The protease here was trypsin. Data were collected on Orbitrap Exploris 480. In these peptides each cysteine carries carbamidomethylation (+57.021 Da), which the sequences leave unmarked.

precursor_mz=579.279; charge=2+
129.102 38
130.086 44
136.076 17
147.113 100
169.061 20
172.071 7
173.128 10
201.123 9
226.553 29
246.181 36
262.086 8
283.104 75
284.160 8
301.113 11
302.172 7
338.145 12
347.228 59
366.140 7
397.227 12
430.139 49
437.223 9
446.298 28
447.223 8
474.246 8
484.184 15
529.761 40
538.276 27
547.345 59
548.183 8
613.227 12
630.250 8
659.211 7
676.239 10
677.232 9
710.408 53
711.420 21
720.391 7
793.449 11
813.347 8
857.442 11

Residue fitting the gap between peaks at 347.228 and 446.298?
The observed gap, 99.070, agrees with the residue mass of valine (V), 99.068.

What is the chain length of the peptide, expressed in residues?
Residue count: 10.

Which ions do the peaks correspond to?
| m/z | ion |
|---|---|
| 147.113 | y1 |
| 246.181 | y2 |
| 347.228 | y3 |
| 446.298 | y4 |
| 547.345 | y5 |
| 710.408 | y6 |
| 857.442 | y7 |
| 301.113 | b3 |
| 129.102 | y1-H2O |
| 130.086 | y1-NH3 |
| 793.449 | y7-CH4SO |
| 169.061 | b2-H2O |
| 283.104 | b3-H2O |
| 430.139 | b4-H2O |
| 172.071 | int. GN |
| 173.128 | int. TV-CO |
| 201.123 | int. TV |
| 262.086 | int. NM[Oxidation] |
| 284.160 | int. TVT-H2O |
| 302.172 | int. TVT |
| 136.076 | Y immonium |

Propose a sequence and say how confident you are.
EGNM[Oxidation]YTVTVK
Certainty: 99%
Alternatives: none

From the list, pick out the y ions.
y1, y2, y3, y4, y5, y6 and y7.

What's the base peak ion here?
m/z 147.113 is labelled y1, which refers to the last residue (K), charge 1+.

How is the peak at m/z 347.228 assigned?
Ion y3 is the peak at m/z 347.228: the last 3 residues (TVK), charge 1+.

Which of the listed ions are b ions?
b3.